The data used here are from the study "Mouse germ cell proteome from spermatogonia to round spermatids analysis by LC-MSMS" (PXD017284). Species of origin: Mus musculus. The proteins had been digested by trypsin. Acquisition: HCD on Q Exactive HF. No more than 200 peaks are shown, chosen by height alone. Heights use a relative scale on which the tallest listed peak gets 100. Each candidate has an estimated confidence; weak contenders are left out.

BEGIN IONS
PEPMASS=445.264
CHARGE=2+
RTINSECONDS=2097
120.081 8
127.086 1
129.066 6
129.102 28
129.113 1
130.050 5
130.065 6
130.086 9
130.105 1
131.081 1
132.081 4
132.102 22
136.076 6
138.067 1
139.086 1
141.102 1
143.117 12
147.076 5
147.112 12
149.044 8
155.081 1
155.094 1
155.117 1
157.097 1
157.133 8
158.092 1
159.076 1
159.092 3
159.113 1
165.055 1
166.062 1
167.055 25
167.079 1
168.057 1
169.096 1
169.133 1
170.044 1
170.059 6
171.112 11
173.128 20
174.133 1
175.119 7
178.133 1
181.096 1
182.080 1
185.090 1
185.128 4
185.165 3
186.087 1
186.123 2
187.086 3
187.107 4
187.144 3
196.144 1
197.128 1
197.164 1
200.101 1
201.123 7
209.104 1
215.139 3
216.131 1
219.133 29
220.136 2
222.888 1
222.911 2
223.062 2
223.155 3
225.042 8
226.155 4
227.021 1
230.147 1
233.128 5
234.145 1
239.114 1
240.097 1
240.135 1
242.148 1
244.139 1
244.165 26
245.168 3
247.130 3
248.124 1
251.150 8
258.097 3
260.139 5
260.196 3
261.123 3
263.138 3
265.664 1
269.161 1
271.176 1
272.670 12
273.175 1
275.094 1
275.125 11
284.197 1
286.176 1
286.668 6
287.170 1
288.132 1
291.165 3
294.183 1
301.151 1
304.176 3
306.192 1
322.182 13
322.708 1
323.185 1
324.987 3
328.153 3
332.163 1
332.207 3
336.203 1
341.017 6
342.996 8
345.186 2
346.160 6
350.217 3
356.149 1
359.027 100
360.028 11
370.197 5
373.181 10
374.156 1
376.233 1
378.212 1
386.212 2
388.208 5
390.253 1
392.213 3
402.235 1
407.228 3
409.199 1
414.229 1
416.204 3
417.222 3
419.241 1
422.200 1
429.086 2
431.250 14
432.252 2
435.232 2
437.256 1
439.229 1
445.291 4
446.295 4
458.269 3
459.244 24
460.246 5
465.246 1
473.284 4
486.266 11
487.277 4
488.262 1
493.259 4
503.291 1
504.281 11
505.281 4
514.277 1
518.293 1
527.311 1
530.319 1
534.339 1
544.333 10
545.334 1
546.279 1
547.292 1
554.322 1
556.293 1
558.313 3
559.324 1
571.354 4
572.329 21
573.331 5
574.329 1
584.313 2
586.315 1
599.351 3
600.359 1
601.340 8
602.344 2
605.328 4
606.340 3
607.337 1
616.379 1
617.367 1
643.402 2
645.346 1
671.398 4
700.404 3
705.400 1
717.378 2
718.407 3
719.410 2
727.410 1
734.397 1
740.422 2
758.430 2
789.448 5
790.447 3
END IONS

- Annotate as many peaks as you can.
  m/z 132.102: y1
m/z 157.133: a2
m/z 185.128: b2
m/z 201.123: y2-H2O
m/z 219.133: y2
m/z 220.136: y2 13C
m/z 286.668: b5^2+
m/z 287.170: b5^2+ 13C
m/z 304.176: b3-H2O
m/z 336.203: b6^2+
m/z 431.250: a4
m/z 432.252: a4 13C
m/z 459.244: b4
m/z 460.246: b4 13C
m/z 544.333: a5
m/z 545.334: a5 13C
m/z 554.322: b5-H2O
m/z 572.329: b5
m/z 573.331: b5 13C
m/z 643.402: a6
m/z 671.398: b6
m/z 705.400: y6
m/z 740.422: b7-H2O
m/z 758.430: b7

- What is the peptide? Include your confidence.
  1. LAHHLVSL (prob. 85%)
Another precursor seems to contribute: VALTPYPK, charge 2, m/z 444.76; its peaks: y1 147.112, b2 171.112, y2 244.165, b3 284.197, y3 407.228, y4 504.281, y5 605.328, y6 718.407, y7 789.448